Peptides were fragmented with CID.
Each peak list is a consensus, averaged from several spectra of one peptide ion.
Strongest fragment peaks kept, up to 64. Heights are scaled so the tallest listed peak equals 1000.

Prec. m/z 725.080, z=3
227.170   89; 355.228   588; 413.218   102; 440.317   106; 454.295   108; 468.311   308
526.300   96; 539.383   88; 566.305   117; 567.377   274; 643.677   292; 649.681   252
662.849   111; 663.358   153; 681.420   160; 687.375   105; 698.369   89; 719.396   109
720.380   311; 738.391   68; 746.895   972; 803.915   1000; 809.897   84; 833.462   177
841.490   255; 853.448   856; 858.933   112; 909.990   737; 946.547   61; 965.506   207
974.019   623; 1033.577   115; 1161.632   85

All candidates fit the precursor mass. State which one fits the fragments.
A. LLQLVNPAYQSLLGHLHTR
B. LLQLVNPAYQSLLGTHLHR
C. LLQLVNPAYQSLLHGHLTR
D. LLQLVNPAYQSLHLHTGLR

A
b and y ions matched in the spectrum: 20 for A, 18 for B, 18 for C and 16 for D.

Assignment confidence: 99%
What each peak is: b2 227.17; b3 355.23; y3 413.22; a4 440.32; internal LQLV 454.30; b4 468.31; y4 526.30; a5 539.38; b5 567.38; y17+++ 649.68; y11++ 662.85; y5 663.36; b6 681.42; y18+++ 687.38; y12++ 698.37; prec-NH3+++ 719.40; y6 720.38; y13++ 746.90; y14++ 803.92; y7 833.46; y15++ 853.45; y16++ 909.99; y8 946.55; y17-NH3++ 965.51; y17++ 974.02; y9 1033.58; y10 1161.63